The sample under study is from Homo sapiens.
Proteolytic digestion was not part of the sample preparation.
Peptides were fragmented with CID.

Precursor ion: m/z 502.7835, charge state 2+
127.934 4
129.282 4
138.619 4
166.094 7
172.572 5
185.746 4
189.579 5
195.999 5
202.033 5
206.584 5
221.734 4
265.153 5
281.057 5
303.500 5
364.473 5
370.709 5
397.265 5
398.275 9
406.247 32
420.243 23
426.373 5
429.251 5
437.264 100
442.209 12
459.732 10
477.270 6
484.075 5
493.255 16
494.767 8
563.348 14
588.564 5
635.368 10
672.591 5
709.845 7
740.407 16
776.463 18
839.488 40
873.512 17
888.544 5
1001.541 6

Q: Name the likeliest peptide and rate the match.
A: {"MPNVKVAVF": "firm"}

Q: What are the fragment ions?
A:
y2 265.15
b7^2+ 370.71
internal VKVA 398.28
b8^2+ 420.24
y8^2+ 437.26
b4 442.21
y5 563.35
b7 740.41
y7 776.46
b8 839.49
y8 873.51

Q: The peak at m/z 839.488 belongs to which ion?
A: What appears at m/z 839.488 is b8, namely the first 8 residues (MPNVKVAV), charge 1+.

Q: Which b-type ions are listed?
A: b4, b7 and b8.

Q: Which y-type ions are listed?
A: y2, y5, y7 and y8.